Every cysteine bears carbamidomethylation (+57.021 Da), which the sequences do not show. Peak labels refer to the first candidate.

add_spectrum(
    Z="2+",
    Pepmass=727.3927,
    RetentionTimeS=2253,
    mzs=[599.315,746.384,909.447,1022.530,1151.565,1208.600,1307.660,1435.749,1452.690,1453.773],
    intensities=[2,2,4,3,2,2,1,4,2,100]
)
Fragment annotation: 599.32 is b5; 746.38 is b6 +F; 909.45 is b7 +Y; 1022.53 is b8 +I; 1151.57 is b9 +E; 1208.60 is b10 +G; 1307.66 is b11 +V; 1453.77 is prec
Putative peptide: RALEEFYIEGVK, probability 0.90
Chemical formula: C67H104N16O20
Theoretical neutral mass: 1452.7613 Da
Mass error: +6.6 ppm
Backbone bonds with an ion: 7 of 11
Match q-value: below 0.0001
Source protein: Biotin carboxylase (accC, A0A3M7L812)
Taxon: Chryseobacterium nematophagum

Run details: The specimen is from Chryseobacterium nematophagum. Recorded for this sample: material: culture supernatant (secreted proteins); time: overnight culture; extract: TCA precipitation. Enzyme used for proteolysis: trypsin. Recorded on timsTOF HT.